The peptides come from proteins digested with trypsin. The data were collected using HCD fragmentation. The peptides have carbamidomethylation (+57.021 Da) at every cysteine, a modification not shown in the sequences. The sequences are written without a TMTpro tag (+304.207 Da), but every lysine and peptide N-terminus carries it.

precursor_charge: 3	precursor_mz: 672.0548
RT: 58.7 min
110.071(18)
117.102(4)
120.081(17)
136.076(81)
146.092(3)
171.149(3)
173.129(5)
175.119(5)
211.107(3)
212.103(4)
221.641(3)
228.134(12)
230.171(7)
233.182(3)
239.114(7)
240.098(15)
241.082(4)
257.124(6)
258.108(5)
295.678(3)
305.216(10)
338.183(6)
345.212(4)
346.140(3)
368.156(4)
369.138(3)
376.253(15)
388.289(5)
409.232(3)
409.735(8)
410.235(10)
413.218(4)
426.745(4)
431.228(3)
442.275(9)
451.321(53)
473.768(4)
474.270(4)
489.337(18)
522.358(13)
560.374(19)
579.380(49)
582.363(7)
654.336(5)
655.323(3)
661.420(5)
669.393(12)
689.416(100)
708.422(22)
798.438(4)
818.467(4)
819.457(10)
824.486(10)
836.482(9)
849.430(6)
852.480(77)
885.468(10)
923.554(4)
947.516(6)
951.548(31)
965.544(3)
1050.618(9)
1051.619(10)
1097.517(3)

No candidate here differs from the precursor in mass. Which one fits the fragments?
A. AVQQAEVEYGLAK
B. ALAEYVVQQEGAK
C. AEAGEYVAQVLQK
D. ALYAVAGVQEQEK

B

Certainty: confident, 99%
Matched peaks: 136.076: immonium Y; 228.134: internal VQ; 240.098: internal QE-H2O; 257.124: internal QQ; 258.108: internal QE; 305.216: intact tag; 376.253: b1; 409.735: y5-H2O²⁺; 410.235: y5-NH3²⁺; 451.321: y1; 473.768: y6-H2O²⁺; 474.270: y6-H2O²⁺ 13C; 489.337: b2; 522.358: y2; 560.374: b3; 579.380: y3; 661.420: a4; 689.416: b4; 708.422: y4; 818.467: y5-H2O; 819.457: y5-NH3; 824.486: a5; 836.482: y5; 852.480: b5; 923.554: a6; 947.516: y6-NH3; 951.548: b6; 1050.618: b7; 1051.619: b7 13C